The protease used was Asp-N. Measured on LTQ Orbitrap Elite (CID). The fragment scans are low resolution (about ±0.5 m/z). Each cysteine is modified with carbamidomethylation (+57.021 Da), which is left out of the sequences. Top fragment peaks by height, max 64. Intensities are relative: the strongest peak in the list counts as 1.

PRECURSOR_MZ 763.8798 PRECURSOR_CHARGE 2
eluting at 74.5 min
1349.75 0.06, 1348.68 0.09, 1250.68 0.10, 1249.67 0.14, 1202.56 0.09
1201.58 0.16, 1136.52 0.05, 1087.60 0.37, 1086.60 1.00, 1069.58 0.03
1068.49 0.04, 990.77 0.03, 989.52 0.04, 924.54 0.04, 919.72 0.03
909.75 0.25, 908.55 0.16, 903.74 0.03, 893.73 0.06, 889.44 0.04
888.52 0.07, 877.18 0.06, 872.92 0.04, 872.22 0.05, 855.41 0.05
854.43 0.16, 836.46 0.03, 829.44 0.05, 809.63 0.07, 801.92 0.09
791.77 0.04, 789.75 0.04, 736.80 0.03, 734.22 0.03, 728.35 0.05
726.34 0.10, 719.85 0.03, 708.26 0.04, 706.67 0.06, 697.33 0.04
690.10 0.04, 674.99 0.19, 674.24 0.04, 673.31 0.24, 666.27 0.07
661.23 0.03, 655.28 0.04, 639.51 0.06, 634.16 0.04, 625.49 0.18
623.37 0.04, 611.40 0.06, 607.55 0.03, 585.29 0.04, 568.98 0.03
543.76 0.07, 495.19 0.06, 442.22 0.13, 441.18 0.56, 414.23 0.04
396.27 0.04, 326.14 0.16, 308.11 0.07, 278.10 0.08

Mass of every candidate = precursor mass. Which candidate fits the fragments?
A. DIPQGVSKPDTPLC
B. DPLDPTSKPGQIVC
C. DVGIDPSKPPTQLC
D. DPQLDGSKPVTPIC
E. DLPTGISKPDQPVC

The answer is B, DPLDPTSKPGQIVC. For the b and y ions, the match counts are 6 for A, 21 for B, 4 for C, 4 for D and 9 for E.

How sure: confident, 99%
Matched peaks: y2 at 278.10; b3-18 at 308.11; b3 at 326.14; b4 at 441.18; b4+i at 442.22; y10^2 at 543.76; a6 at 611.40; b12^2 at 625.49; y6-18 at 655.28; y6 at 673.31; y6+i at 674.24; b13^2 at 674.99; b7-18 at 708.26; b7 at 726.34; b8-18 at 836.46; b8 at 854.43; b8+i at 855.41; y8 at 888.52; y8+i at 889.44; y9 at 989.52; y10-18 at 1068.49; y10 at 1086.60; y10+i at 1087.60; b11 at 1136.52; y11 at 1201.58; y11+i at 1202.56; b12 at 1249.67; b12+i at 1250.68; b13 at 1348.68; b13+i at 1349.75